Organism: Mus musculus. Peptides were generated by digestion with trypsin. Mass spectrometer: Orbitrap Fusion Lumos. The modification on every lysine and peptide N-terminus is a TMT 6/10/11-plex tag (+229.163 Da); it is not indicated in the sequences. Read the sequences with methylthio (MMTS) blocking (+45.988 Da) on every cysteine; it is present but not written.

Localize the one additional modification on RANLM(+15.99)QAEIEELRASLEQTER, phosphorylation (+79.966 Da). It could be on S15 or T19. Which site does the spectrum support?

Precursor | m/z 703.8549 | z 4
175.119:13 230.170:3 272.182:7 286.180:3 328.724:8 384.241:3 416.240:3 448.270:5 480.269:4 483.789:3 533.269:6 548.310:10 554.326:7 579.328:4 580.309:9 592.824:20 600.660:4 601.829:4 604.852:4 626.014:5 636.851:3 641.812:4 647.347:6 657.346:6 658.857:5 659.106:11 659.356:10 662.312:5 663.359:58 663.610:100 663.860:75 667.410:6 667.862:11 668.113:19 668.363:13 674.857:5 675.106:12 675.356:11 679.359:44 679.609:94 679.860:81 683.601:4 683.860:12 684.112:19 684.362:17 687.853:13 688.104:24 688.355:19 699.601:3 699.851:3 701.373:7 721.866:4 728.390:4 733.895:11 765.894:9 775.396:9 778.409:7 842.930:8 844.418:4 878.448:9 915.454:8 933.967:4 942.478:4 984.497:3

Result: site S15, RANLM(+15.99)QAEIEELRAS(+79.97)LEQTER. y4 at 533.269, y5 at 662.312 and y6 at 775.396 will fit S15 but will not fit T19.

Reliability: 99%
Assignments: [(175.119, "y1"), (230.170, "whole tag"), (286.180, "b3²⁺"), (416.240, "b5²⁺"), (480.269, "b6²⁺"), (533.269, "y4"), (554.326, "b3-NH3"), (580.309, "b8²⁺"), (592.824, "y10-H3PO4²⁺"), (600.660, "b13³⁺"), (636.851, "b9²⁺"), (641.812, "y10²⁺"), (657.346, "y11-H3PO4²⁺"), (662.312, "y5"), (667.410, "b4-NH3"), (679.359, "parent-H3PO4⁴⁺"), (679.609, "parent-H3PO4⁴⁺ iso1"), (679.860, "parent-H3PO4⁴⁺ iso2"), (687.853, "parent-CH4SO⁴⁺"), (688.104, "parent-CH4SO⁴⁺ iso1"), (688.355, "parent-CH4SO⁴⁺ iso2"), (699.601, "parent-NH3⁴⁺"), (699.851, "parent-NH3⁴⁺ iso1"), (701.373, "b10²⁺"), (721.866, "y12-H3PO4²⁺"), (765.894, "b11²⁺"), (775.396, "y6"), (778.409, "y13-H3PO4²⁺"), (842.930, "y14-H3PO4²⁺"), (844.418, "y7-H3PO4"), (878.448, "y15-H3PO4²⁺"), (915.454, "y8-H3PO4"), (942.478, "y16-H3PO4²⁺")]